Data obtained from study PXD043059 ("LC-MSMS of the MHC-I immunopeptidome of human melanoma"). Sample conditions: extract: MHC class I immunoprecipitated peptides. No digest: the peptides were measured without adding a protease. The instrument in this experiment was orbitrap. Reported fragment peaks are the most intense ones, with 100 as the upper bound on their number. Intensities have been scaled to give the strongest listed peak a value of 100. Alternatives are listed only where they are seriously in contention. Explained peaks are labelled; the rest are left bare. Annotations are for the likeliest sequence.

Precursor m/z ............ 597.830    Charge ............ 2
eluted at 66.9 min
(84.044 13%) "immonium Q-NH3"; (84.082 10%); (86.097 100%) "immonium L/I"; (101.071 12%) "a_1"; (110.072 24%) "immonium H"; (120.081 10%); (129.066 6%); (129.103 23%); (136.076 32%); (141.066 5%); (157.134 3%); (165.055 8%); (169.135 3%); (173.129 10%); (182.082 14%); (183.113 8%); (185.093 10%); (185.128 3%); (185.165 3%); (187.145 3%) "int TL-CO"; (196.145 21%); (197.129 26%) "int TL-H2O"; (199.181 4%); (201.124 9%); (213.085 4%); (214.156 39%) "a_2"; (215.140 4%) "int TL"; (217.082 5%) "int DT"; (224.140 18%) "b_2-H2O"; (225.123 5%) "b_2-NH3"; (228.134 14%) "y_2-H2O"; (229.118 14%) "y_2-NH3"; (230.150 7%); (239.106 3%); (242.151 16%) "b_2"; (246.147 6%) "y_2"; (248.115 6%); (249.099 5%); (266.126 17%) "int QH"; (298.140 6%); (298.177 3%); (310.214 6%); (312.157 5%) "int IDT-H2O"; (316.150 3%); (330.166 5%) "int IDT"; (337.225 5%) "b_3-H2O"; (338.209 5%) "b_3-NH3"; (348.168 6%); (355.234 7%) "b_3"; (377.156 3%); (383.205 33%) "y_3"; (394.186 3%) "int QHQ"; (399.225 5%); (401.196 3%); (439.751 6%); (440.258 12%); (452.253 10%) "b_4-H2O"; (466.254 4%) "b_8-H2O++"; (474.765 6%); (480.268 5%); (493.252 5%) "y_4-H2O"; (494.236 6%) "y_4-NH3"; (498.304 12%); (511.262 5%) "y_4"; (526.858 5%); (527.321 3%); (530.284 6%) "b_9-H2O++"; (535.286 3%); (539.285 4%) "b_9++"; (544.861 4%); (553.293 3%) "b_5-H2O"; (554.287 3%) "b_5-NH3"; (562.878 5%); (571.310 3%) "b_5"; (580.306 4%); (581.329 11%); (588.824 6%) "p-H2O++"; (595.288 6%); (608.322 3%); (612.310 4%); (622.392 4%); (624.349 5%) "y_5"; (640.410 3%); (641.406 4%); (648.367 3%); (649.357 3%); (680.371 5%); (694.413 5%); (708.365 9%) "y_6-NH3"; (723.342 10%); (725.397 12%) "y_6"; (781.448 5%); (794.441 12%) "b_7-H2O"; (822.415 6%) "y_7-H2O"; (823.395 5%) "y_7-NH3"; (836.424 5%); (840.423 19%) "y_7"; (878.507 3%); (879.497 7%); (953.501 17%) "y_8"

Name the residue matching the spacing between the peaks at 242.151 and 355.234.
The distance between the peaks is 113.083, which fits the residue mass of leucine or isoleucine (L/I), 113.084.

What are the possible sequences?
QLIDTLQHQV 0.99
Probable second peptide in the scan: LSDPSITKLGY (2+), giving 182.08 [y_1]; 201.12 [b_2]; 316.15 [b_3]; 581.33 [y_5]; 694.41 [y_6]; 781.45 [y_7]